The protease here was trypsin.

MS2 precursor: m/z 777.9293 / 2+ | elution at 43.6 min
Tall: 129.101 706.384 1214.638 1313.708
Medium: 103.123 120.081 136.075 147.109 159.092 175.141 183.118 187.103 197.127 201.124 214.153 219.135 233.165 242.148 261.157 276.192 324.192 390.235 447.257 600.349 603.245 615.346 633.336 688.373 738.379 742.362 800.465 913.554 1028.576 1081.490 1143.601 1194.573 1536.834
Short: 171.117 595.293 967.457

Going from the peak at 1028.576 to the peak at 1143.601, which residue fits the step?
For a gap of 115.025, the match is aspartate (D), with residue mass 115.027.

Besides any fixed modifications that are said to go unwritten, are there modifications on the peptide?
Modifications to report: none.

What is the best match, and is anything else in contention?
QIVADDLTVTNPLR
Confidence: high

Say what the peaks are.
[(1313.708, "y(12)"), (1214.638, "y(11)"), (214.153, "a(2)"), (800.465, "y(7)"), (1143.601, "y(10)"), (1028.576, "y(9)"), (242.148, "b(2)"), (913.554, "y(8)"), (600.349, "y(5)"), (324.192, "b(3)-17")]

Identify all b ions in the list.
b2.

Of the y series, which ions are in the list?
y5, y7, y8, y9, y10, y11 and y12.

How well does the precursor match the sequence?
The deviation from the calculated m/z of 777.9279 is +1.8 ppm.

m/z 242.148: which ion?
Ion b(2) is the peak at m/z 242.148: the first 2 residues (QI), charge 1+.